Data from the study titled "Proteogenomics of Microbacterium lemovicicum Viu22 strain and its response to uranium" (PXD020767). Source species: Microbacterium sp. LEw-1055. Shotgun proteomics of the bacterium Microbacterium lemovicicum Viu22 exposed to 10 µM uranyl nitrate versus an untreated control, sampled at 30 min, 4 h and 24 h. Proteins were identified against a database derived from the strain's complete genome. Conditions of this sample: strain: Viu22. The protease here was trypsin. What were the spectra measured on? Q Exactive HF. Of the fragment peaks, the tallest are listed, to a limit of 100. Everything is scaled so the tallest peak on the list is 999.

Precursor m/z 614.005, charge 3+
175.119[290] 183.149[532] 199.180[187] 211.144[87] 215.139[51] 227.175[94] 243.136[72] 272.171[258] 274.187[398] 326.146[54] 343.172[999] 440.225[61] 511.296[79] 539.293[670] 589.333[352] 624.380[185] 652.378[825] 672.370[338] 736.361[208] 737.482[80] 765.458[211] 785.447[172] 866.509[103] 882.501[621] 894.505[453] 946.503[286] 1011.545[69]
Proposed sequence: RADPVILEPLM(+15.99)SVEVR
Posterior probability: 0.99
PTMs: oxidation on M11
Chemical formula: C80H138N22O25S
Calculated mass: 1838.9924 Da
Share of listed intensity explained: 96%
Bond coverage: 10 of 15
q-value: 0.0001
Residues whose order the peaks leave open: R1-D3, P9-L10, S12-E14
Identified fragments: 175.119 [y1], 183.149 [int(PL-CO)], 199.180 [int(IL-CO)], 211.144 [int(PL)], 215.139 [int(LE-CO)], 227.175 [int(IL)], 243.136 [int(LE)], 274.187 [y2], 326.146 [b3-NH3], 343.172 [b3], 440.225 [b4], 511.296 [a5], 539.293 [b5], 589.333 [y5], 624.380 [a6], 652.378 [b6], 672.370 [y6-CH4SO], 736.361 [y6], 765.458 [b7], 785.447 [y7-CH4SO], 866.509 [a8], 882.501 [y8-CH4SO], 894.505 [b8], 946.503 [y8], 1011.545 [y9-CH4SO]